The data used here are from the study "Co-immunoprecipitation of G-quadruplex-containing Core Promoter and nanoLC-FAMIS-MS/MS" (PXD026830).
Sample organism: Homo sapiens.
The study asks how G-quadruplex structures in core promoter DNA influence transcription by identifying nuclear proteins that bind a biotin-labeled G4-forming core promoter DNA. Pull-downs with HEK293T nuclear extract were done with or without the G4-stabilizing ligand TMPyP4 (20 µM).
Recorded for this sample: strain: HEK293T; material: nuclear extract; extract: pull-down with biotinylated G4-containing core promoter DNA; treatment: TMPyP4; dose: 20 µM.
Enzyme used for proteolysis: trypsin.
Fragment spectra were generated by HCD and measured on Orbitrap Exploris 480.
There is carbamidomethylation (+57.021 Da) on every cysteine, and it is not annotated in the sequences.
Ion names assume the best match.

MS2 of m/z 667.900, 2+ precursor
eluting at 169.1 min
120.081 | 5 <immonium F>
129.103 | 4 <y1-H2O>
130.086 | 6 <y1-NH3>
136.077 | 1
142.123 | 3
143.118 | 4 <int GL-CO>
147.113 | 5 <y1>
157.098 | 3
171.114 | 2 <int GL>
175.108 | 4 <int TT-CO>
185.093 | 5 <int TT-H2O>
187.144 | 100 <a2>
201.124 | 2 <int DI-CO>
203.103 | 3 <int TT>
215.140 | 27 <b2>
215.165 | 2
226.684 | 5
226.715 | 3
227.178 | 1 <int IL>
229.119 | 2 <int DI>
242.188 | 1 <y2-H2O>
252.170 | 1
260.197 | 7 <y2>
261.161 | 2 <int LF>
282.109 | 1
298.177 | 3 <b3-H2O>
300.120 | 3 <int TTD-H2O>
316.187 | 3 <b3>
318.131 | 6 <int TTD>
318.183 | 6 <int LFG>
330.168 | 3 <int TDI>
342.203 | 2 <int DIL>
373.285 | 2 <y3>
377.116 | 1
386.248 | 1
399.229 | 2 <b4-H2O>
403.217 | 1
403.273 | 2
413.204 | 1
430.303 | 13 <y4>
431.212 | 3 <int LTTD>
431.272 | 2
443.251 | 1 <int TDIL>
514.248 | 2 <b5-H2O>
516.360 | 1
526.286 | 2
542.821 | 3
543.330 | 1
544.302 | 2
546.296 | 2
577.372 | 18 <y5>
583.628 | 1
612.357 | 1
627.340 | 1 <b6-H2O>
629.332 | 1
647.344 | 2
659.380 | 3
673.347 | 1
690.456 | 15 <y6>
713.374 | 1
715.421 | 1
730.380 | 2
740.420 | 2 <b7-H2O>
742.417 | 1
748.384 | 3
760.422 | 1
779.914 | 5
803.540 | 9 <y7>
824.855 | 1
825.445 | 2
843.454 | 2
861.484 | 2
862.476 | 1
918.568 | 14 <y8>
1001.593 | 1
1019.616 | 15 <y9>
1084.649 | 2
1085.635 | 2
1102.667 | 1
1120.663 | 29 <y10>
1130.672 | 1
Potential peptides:
* TLTTDILFGLLK [99%]
Modifications: none; Theoretical neutral mass: 1333.7857 Da; Explained intensity: 81%; Species: Homo sapiens; Neutral mass: 1333.785 Da